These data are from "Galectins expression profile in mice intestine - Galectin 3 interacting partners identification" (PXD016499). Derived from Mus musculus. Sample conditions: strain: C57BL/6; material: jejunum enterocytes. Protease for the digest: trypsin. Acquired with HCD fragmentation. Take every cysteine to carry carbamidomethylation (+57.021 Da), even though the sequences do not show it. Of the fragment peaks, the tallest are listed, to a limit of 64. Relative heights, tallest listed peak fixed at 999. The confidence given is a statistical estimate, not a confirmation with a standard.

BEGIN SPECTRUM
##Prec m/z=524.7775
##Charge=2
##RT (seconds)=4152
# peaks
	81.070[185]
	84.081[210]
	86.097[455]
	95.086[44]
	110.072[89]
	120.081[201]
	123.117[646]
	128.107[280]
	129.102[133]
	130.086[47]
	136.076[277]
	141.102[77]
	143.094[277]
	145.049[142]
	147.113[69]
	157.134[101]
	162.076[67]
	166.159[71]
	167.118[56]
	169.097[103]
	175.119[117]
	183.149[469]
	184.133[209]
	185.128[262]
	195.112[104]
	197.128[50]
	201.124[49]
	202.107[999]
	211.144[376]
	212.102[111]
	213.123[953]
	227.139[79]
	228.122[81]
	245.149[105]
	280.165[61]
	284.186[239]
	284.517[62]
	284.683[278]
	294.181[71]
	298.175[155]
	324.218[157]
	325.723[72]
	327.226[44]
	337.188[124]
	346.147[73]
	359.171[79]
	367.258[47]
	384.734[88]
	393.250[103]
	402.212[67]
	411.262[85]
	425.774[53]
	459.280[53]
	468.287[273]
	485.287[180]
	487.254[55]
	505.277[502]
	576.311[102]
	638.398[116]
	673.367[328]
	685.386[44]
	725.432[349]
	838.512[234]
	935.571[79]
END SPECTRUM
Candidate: (ac)-IGYPAPNFK, 0.75
Labelled peaks:
147.113: y1
294.181: y2
505.277: y4
576.311: y5
673.367: y6
337.188: y6^2+
213.123: b2
129.102: y1-H2O
130.086: y1-NH3
195.112: b2-H2O
128.107: a1
185.128: a2
359.171: internal PNF
84.081: immonium K-NH3
86.097: immonium L/I
120.081: immonium F
136.076: immonium Y